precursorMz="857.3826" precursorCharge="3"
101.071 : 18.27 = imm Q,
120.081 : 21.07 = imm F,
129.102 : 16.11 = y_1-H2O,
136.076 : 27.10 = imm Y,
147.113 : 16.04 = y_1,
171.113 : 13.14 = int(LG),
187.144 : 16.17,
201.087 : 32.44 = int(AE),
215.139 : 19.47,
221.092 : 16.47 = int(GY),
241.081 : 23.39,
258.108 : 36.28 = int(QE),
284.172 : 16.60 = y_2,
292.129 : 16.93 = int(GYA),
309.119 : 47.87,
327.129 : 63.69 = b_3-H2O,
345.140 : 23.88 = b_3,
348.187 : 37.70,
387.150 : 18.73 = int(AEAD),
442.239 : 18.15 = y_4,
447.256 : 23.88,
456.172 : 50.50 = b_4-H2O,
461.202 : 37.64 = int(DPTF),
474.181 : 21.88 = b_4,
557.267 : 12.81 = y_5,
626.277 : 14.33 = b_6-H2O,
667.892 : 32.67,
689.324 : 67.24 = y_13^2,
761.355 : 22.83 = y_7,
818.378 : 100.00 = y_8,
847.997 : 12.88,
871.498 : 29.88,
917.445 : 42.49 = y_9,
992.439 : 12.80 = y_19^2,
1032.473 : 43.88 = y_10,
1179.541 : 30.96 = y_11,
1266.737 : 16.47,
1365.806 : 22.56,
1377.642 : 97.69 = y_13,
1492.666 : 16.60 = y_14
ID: ESQELGYAEADPTFDVGGFDASHK
Match confidence: 0.99
PTMs: none
Chemical formula: C112H160N28O42
Calculated monoisotopic mass: 2569.1245 Da
Bonds covered: 14 of 23
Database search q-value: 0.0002
Measured neutral mass: 2569.126 Da

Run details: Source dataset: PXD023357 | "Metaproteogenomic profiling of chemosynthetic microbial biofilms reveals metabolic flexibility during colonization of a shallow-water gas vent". Experimental condition: organism: microbial mat metagenome (Epsilon- and Gammaproteobacteria); material: filamentous microbial biofilm; setting: shallow-water marine gas vent, about 3 m depth; extract: total protein, Laemmli buffer and urea, in-gel trypsin digest; method: label-free nanoLC-MS/MS, C18, Q Exactive HF, data-dependent acquisition. enzyme=trypsin.